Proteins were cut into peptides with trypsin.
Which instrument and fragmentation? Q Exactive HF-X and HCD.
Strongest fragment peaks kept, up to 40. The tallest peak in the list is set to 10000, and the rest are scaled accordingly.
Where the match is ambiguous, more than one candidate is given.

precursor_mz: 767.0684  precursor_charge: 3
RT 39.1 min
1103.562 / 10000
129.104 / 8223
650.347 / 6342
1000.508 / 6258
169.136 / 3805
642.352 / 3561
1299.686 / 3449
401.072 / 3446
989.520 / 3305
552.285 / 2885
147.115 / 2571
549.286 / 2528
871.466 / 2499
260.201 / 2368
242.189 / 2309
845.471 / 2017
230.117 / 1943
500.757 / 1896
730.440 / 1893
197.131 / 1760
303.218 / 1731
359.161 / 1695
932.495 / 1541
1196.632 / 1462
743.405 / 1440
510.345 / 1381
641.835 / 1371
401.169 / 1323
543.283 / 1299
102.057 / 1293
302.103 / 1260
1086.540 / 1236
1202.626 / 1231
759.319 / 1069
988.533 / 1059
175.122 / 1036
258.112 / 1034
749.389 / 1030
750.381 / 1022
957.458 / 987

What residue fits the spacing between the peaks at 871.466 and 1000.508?
Observed 129.042, residue mass 129.043, matched to glutamate (E).

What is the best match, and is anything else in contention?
{"LKDGEVTQEPVNGSN[Deamidated]GYHIIK": 0.98}

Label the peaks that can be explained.
102.06 (imm. E), 129.10 (y1-H2O), 147.12 (y1), 169.14 (int(PV-CO)), 197.13 (int(PV)), 230.12 (int(TQ)), 242.19 (b2), 258.11 (int(QE)), 260.20 (y2), 302.10 (int(DGE)), 359.16 (int(TQE)), 401.17 (int(DGEV)), 500.76 (b9++), 510.35 (y4), 543.28 (b5), 549.29 (b10++), 552.29 (y10++), 641.84 (y12-NH3++), 642.35 (b6), 650.35 (y12++), 730.44 (y6), 743.41 (b7), 845.47 (y7), 871.47 (b8), 932.50 (y8), 989.52 (y9), 1000.51 (b9), 1086.54 (y10-NH3), 1103.56 (y10), 1196.63 (b11), 1202.63 (y11), 1299.69 (y12)

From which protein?
Foldase protein PrsA (prsA, A0AAW9K647, Carnobacterium maltaromaticum), residues 205 to 225.